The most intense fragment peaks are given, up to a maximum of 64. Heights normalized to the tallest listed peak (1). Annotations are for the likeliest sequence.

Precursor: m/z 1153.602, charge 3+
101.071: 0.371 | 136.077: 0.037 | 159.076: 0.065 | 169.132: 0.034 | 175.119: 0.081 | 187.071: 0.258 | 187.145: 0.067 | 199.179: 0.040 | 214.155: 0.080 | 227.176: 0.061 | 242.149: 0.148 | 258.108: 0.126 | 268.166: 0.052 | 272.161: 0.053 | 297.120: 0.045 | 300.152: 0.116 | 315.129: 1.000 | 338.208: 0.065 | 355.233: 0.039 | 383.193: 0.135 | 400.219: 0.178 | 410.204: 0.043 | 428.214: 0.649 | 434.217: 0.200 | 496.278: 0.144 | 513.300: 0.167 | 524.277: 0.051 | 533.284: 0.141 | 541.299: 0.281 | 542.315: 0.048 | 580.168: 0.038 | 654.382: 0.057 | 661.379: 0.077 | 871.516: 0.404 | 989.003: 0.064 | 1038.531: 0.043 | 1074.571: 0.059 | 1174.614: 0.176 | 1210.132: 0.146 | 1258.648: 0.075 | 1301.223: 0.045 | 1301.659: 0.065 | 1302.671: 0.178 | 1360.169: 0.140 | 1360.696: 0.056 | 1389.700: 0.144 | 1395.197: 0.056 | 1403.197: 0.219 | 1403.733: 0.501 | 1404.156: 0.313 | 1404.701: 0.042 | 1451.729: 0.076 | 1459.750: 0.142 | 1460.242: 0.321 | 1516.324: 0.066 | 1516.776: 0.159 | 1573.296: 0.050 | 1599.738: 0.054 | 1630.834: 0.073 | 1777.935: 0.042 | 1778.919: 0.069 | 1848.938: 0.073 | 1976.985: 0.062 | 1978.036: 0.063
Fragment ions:
mz,ion
175.119,y1
434.217,y3
533.284,y4
661.379,y5
871.516,y7
1389.700,y11
1630.834,y13
1777.935,y14
1848.938,y15
1976.985,y16
989.003,y16²⁺
1038.531,y17²⁺
1403.197,y25²⁺
1459.750,y26²⁺
1516.324,y27²⁺
187.071,b2
315.129,b3
428.214,b4
541.299,b5
654.382,b6
297.120,b3-H2O
410.204,b4-H2O
524.277,b5-NH3
159.076,a2
400.219,a4
513.300,a5
199.179,internal IL-CO
214.155,internal QI-CO
227.176,internal IL
242.149,internal QI
258.108,internal EQ
272.161,internal ASL
355.233,internal QIL
101.071,immonium Q
1460.242,y26²⁺ iso1
Top hit: GEQILLSDNAASLAVQAFLQMC[+57.0215]NLPIKVVC[+57.0215]R (prob. 98%)
Mods: carbamidomethylation on C22 and carbamidomethylation on C30
Elemental formula: C150H252N42O45S3
Monoisotopic mass: 3457.7884 Da
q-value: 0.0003
Source protein: Metaxin-2 (MTX2, O75431)
Residues: 30-60

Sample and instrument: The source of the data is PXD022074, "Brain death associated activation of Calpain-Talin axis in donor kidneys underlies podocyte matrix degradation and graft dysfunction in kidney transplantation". Sample source (organism): Homo sapiens. Sample details: run type: fraction series; material: kidney cortex biopsy, pooled; fraction: gel slice 19. Digest: trypsin. Spectra from Q Exactive HF.